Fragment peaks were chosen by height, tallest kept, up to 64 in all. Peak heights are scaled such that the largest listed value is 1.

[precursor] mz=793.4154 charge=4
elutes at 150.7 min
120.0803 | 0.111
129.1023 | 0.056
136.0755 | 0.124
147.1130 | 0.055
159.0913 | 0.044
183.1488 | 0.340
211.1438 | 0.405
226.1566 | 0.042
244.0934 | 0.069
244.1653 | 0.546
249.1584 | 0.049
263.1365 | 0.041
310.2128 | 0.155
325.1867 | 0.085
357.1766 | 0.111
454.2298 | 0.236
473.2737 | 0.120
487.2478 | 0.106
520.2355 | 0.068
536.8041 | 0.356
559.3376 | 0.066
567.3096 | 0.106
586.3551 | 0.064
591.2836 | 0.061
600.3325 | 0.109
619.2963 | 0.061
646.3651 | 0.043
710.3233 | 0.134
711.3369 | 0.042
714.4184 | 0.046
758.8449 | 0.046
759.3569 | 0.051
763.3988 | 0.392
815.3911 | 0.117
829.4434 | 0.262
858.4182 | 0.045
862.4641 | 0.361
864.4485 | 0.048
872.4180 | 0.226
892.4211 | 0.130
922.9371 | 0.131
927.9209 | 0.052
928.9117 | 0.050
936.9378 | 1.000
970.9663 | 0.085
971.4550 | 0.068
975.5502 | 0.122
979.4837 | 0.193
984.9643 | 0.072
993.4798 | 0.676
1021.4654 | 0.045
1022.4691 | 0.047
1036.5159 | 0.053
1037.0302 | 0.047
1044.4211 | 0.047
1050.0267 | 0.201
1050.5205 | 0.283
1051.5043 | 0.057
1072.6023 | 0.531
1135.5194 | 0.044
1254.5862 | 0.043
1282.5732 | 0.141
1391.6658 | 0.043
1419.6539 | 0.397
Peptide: (+57.02)-FRVVSMDENFHPLNELIPLVYIQDPK
P(correct): 25%
Neutral mass: 3169.632 Da
What each peak is:
120.0803 | 0.111 (imm F)
129.1023 | 0.056 (y1-H2O)
136.0755 | 0.124 (imm Y)
147.1130 | 0.055 (y1)
159.0913 | 0.044 (unassigned)
183.1488 | 0.340 (internal PL-CO)
211.1438 | 0.405 (internal PL)
226.1566 | 0.042 (y2-H2O)
244.0934 | 0.069 (internal EN)
244.1653 | 0.546 (y2)
249.1584 | 0.049 (unassigned)
263.1365 | 0.041 (internal VY)
310.2128 | 0.155 (internal PLV)
325.1867 | 0.085 (internal PLN)
357.1766 | 0.111 (internal LNE)
454.2298 | 0.236 (internal PLNE)
473.2737 | 0.120 (internal PLVY)
487.2478 | 0.106 (y4)
520.2355 | 0.068 (internal YIQD)
536.8041 | 0.356 (y9^2)
559.3376 | 0.066 (b4)
567.3096 | 0.106 (internal PLNEL)
586.3551 | 0.064 (internal PLVYI)
591.2836 | 0.061 (unassigned)
600.3325 | 0.109 (y5)
619.2963 | 0.061 (unassigned)
646.3651 | 0.043 (b5)
710.3233 | 0.134 (b11^2)
711.3369 | 0.042 (unassigned)
714.4184 | 0.046 (y12^2)
758.8449 | 0.046 (b12^2)
759.3569 | 0.051 (unassigned)
763.3988 | 0.392 (y6)
815.3911 | 0.117 (b13^2)
829.4434 | 0.262 (unassigned)
858.4182 | 0.045 (unassigned)
862.4641 | 0.361 (y7)
864.4485 | 0.048 (unassigned)
872.4180 | 0.226 (b14^2)
892.4211 | 0.130 (b7)
922.9371 | 0.131 (unassigned)
927.9209 | 0.052 (b15-H2O^2)
928.9117 | 0.050 (unassigned)
936.9378 | 1.000 (b15^2)
970.9663 | 0.085 (unassigned)
971.4550 | 0.068 (unassigned)
975.5502 | 0.122 (y8)
979.4837 | 0.193 (unassigned)
984.9643 | 0.072 (b16-NH3^2)
993.4798 | 0.676 (b16^2)
1021.4654 | 0.045 (b8)
1022.4691 | 0.047 (b8 iso1)
1036.5159 | 0.053 (unassigned)
1037.0302 | 0.047 (unassigned)
1044.4211 | 0.047 (unassigned)
1050.0267 | 0.201 (b17^2)
1050.5205 | 0.283 (b17^2 iso1)
1051.5043 | 0.057 (unassigned)
1072.6023 | 0.531 (y9)
1135.5194 | 0.044 (b9)
1254.5862 | 0.043 (a10)
1282.5732 | 0.141 (b10)
1391.6658 | 0.043 (unassigned)
1419.6539 | 0.397 (b11)

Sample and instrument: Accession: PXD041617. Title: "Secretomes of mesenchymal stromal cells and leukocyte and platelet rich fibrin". Taxon: Homo sapiens. Sample conditions: material: L-PRF conditioned medium; extract: conditioned medium, 3 kDa ultrafiltration. The proteins were cleaved with trypsin. Fragmentation: HCD; instrument: LTQ Orbitrap Elite.